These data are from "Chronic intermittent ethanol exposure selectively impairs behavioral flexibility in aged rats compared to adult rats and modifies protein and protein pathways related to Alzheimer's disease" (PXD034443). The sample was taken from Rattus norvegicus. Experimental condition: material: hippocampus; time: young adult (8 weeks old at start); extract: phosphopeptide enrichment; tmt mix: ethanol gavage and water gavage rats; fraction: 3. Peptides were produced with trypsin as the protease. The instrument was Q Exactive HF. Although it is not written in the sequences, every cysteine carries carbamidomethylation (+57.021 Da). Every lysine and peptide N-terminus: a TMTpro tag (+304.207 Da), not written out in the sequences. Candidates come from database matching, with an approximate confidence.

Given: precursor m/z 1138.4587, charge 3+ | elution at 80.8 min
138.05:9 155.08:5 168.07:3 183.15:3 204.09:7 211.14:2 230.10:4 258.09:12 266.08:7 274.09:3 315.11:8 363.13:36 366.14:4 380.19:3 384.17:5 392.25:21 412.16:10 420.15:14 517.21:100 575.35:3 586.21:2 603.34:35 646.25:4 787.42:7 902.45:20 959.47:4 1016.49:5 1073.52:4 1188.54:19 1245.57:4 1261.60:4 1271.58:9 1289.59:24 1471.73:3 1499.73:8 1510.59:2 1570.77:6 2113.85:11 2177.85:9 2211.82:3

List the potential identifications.
SPNPSDGGGDTPLAQS[+79.9663]DEEDGDGGGAEPGPCS (high)

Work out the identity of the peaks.
int PG (155.08); int PL-28 (183.15); int PL (211.14); int PC-28 (230.10); int PC (258.09); y(2) (266.08); int GPC (315.11); y(3) (363.13); b(1) (392.25); int PGPC (412.16); y(4) (420.15); y(5) (517.21); a(3) (575.35); b(3) (603.34); y(6) (646.25); b(5) (787.42); b(6) (902.45); b(7) (959.47); b(8) (1016.49); b(9) (1073.52); b(10) (1188.54); a(11) (1261.60); b(11)-18 (1271.58); b(11) (1289.59); a(13) (1471.73); b(13) (1499.73); b(14) (1570.77)

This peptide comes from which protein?
Dysbindin domain-containing protein 2 (Dbndd2, A0ABK0LCG8), residues 321 to 352 (shared; other genes: 2).

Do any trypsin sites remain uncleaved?
None present.

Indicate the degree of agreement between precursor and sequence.
Against the calculated m/z of 1138.4567, the error is +1.7 ppm.